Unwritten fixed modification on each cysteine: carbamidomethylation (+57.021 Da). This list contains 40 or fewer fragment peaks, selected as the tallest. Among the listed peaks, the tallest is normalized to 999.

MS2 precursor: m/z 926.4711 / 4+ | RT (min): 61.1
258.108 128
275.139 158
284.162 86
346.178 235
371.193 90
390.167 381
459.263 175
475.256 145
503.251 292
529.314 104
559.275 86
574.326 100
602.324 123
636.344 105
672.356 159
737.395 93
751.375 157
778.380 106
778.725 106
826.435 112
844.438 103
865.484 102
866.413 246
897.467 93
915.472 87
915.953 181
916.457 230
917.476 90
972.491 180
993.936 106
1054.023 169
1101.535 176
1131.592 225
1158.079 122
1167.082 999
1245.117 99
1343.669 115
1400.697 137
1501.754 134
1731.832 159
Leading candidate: TSLQELTAAEGLGVPEYLVTETGPDHEKTFTAAAR (99%)
Mods: none
Backbone bonds with an ion: 18 of 34
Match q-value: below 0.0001
Species: Streptomyces peucetius
Precursor neutral mass: 3701.855 Da
Order taken from the database: T1-E5, T7-A8, E10-G11, G13-V14, P15-E16, T20-E21, P24-D25, H26-E27, F30-R35
Ions assigned: {"636.344": "y6", "737.395": "y7", "865.484": "y8", "1131.592": "y10", "1343.669": "y12", "1400.697": "y13", "1501.754": "y14", "751.375": "y14 2+", "1731.832": "y16", "866.413": "y16 2+", "915.953": "y17 2+", "972.491": "y18 2+", "1054.023": "y19 2+", "1167.082": "y21 2+", "778.380": "y21 3+", "1245.117": "y23 2+", "559.275": "b5", "672.356": "b6", "844.438": "b8", "915.472": "b9", "1101.535": "b11", "1158.079": "y21-H2O 2+", "284.162": "b3-H2O", "826.435": "b8-H2O", "897.467": "b9-H2O", "258.108": "int. QE", "371.193": "int. LQE", "390.167": "int. PEY", "503.251": "int. PEYL", "916.457": "y17 2+ iso1"}

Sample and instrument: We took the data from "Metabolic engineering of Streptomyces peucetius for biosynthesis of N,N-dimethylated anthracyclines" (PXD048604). Material from Streptomyces peucetius subsp. caesius was analysed. The digest was prepared with trypsin. Fragment spectra were generated by HCD and measured on Q Exactive HF.